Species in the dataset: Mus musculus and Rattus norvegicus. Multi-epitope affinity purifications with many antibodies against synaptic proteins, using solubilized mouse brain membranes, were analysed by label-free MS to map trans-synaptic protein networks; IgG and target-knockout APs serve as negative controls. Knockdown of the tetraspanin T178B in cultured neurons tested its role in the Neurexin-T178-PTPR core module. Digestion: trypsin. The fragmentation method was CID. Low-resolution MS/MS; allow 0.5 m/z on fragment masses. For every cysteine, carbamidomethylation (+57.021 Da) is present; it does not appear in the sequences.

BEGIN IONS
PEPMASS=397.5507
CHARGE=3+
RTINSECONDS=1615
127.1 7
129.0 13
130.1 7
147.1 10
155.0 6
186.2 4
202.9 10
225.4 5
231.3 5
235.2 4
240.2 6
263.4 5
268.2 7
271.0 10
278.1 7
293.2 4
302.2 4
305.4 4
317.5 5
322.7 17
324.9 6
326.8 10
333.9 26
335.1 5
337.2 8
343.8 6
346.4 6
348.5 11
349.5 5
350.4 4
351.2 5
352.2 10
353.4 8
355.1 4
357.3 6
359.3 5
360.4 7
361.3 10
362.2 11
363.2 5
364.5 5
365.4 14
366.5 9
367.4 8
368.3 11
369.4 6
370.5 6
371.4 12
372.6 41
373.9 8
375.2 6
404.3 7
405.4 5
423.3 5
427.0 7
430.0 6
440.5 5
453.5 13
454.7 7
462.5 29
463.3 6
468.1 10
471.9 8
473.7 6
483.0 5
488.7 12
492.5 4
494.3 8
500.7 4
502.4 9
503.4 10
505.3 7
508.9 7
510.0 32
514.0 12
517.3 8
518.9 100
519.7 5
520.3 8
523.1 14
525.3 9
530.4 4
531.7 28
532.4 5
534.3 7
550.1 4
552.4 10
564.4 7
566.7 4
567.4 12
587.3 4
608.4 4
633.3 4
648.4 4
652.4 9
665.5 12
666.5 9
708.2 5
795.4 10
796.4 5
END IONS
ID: GPLKEFDKEK
Assignment confidence: very high
Alternative assignments: none
Molecular formula: C54H87N13O17; Monoisotopic mass: 1189.6343 Da; Bonds covered: 7 of 9; Protein's organism: Mus musculus; Precursor neutral mass: 1189.630 Da; Residues the ladder does not order: F6-D7, K8-E9
Fragment matches: [(147.1, "y1"), (404.3, "y3"), (202.9, "y3²⁺"), (333.9, "y5²⁺"), (795.4, "y6"), (462.5, "y7²⁺"), (518.9, "y8²⁺"), (567.4, "y9²⁺"), (155.0, "b2"), (268.2, "b3"), (525.3, "b5"), (523.1, "b9²⁺"), (510.0, "y8-H2O²⁺"), (372.6, "y9-H2O³⁺"), (514.0, "b9-H2O²⁺"), (368.3, "a4"), (796.4, "y6 iso1")]